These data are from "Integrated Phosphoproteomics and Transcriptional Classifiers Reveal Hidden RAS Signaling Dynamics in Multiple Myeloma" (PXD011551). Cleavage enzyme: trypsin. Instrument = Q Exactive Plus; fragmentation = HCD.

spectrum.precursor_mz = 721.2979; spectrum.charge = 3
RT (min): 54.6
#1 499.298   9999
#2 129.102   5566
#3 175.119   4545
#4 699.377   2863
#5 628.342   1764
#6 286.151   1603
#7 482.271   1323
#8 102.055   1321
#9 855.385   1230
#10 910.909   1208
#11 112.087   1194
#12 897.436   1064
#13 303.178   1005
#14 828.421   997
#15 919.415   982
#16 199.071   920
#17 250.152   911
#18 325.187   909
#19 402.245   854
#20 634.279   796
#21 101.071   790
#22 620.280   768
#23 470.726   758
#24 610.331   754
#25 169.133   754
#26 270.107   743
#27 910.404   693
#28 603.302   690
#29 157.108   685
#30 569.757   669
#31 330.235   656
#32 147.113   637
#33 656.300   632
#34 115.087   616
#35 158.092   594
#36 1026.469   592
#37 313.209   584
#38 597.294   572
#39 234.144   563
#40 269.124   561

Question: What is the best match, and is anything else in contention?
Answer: KQAREES[Phospho]EES[Phospho]EAEPVQR
Certainty: 99%
Could also be: none close

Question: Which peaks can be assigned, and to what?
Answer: [(101.071, "Imm-Q"), (102.055, "Imm-E"), (112.087, "Imm-R-NH3"), (157.108, "y1-H2O+"), (158.092, "y1-NH3+"), (175.119, "y1+"), (250.152, "y4++"), (286.151, "y2-NH3+"), (303.178, "y2+"), (325.187, "internal PVQ"), (402.245, "y3+"), (470.726, "b8-H3PO4++"), (482.271, "y4-NH3+"), (499.298, "y4+"), (610.331, "y5-H2O+"), (628.342, "y5+"), (699.377, "y6+"), (828.421, "y7+"), (897.436, "y8-H3PO4+")]

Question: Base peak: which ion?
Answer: Ion y4+ is the peak at m/z 499.298: the last 4 residues (PVQR), charge 1+.